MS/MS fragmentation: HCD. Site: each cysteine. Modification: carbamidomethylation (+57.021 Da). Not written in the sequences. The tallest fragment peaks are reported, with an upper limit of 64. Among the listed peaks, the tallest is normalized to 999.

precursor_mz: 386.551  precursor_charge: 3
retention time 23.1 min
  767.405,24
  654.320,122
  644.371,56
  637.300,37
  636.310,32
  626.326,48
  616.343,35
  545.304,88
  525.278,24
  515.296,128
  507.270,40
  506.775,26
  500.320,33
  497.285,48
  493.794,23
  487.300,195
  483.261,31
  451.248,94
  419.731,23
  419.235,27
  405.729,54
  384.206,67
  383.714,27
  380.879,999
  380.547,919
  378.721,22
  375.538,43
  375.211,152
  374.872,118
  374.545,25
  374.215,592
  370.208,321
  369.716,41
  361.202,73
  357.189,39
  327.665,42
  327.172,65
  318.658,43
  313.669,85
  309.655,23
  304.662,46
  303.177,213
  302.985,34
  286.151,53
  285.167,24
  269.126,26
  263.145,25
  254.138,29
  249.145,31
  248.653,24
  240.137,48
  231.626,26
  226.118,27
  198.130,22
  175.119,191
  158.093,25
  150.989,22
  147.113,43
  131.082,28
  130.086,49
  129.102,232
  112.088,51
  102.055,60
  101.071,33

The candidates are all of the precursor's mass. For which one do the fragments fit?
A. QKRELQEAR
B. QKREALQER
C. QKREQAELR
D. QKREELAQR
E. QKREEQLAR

Option D: QKREELAQR.

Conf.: high
Peak identities: 101.071 [a1], 102.055 [immonium E], 112.088 [immonium R-NH3], 158.093 [y1-NH3], 175.119 [y1], 198.130 [b3-H2O^2], 240.137 [b2-NH3], 263.145 [b4-NH3^2], 285.167 [y2-H2O], 286.151 [y2-NH3], 303.177 [y2], 327.172 [b5-H2O^2], 327.665 [b5-NH3^2], 357.189 [y3-NH3], 374.215 [y3], 380.547 [precursor-H2O^3], 380.879 [precursor-NH3^3], 383.714 [b6-H2O^2], 384.206 [b6-NH3^2], 419.235 [b7-H2O^2], 451.248 [y7^2], 483.261 [b8-H2O^2], 487.300 [y4], 506.775 [y8-NH3^2], 515.296 [y8^2], 525.278 [b4-NH3], 616.343 [y5], 654.320 [b5-NH3], 767.405 [b6-NH3]